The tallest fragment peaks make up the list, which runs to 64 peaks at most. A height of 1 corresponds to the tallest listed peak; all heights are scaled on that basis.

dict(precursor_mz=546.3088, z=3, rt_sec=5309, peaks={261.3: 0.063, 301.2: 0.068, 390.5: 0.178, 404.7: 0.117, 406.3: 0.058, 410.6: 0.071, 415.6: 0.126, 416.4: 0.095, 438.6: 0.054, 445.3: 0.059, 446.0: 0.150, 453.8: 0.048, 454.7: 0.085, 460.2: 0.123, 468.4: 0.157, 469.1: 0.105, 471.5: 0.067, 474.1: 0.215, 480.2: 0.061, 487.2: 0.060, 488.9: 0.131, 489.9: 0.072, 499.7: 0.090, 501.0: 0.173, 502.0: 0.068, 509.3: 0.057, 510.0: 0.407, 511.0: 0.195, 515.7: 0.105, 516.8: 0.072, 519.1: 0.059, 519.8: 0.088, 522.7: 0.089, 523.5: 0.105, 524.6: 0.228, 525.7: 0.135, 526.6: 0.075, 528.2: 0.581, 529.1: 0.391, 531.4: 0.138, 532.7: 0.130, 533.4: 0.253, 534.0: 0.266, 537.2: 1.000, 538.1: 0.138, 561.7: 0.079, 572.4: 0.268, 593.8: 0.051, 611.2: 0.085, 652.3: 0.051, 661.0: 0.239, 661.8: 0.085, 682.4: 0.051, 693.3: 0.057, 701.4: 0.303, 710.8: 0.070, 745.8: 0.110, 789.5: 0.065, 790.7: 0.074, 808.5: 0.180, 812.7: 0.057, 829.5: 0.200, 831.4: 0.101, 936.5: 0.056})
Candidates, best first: no reliable match

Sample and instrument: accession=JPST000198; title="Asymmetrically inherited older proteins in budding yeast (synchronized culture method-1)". The sample analysed here came from Saccharomyces cerevisiae. Proteolysis was carried out with trypsin. For these measurements the instrument was LTQ Orbitrap. Fragment tolerance: 0.5 m/z.